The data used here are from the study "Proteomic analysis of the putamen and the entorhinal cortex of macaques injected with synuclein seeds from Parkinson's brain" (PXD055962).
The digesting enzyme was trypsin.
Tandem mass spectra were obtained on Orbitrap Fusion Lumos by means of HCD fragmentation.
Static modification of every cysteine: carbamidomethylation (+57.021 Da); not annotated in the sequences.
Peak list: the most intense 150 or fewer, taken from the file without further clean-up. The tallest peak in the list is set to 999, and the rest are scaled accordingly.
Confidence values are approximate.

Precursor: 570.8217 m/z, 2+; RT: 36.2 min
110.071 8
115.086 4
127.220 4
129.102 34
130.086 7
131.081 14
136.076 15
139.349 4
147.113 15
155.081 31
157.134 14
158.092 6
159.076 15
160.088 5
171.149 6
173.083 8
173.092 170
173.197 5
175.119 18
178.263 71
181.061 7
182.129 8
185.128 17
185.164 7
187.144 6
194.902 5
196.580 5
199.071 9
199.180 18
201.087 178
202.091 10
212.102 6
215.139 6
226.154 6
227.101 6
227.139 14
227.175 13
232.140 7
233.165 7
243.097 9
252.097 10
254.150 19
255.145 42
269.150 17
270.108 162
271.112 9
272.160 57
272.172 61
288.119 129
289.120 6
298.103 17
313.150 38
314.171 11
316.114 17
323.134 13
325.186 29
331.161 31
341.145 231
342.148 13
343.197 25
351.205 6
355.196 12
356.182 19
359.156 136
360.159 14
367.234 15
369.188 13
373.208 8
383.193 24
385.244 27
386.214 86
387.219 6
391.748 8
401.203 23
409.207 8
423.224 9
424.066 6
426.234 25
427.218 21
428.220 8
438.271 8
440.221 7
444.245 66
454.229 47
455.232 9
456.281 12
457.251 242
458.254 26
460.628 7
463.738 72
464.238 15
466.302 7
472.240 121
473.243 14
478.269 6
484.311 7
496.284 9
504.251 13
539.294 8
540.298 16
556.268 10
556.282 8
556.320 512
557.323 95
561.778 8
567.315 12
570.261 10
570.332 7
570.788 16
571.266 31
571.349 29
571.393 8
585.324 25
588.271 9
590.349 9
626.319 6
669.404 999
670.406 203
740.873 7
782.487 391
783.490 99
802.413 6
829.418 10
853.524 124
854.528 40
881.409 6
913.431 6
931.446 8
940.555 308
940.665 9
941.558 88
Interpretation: AESAIIVANPR, probability 99%
Molecular formula: C49H85N15O16; Calculated mass: 1139.6299 Da; Precursor error: -0.9 ppm; Share of listed intensity explained: 83%; Bond coverage: 9 of 10; Protein: Reticulon (RTN4, A0A096N0R3); Precursor neutral mass: 1139.629 Da
Peak labels: y6 at 669.404, y5 at 556.320, y7 at 782.487, y9 at 940.555, y4 at 457.251, b4-H2O at 341.145, y6 iso1 at 670.406, b2 at 201.087, a2 at 173.092, b3-H2O at 270.108, b4 at 359.156, b3 at 288.119, y8 at 853.524, b5 at 472.240, y7 iso1 at 783.490, y5 iso1 at 557.323, y9 iso1 at 941.558, y3 at 386.214, a5 at 444.245, y2 at 272.172, SAI internal at 272.160, b5-H2O at 454.229, y2-NH3 at 255.145, y8 iso1 at 854.528, a4 at 331.161, SAII internal at 385.244, y4 iso1 at 458.254, b6 at 585.324, ESAI internal at 401.203, SAI-H2O internal at 254.150, y1 at 175.119, II-CO internal at 199.180, AI internal at 185.128, SA internal at 159.076, AI-CO internal at 157.134, SA-CO internal at 131.081, b5 iso1 at 473.243, b4 iso1 at 360.159, II internal at 227.175, y3-NH3 at 369.188, b4-H2O iso1 at 342.148, b6-H2O at 567.315, b2 iso1 at 202.091, b5-H2O iso1 at 455.232, b3-H2O iso1 at 271.112, y5-NH3 at 539.294, y7 2+ at 391.748, y4-NH3 at 440.221, b3 iso1 at 289.120, y3 iso1 at 387.219, NP internal at 212.102, y1-NH3 at 158.092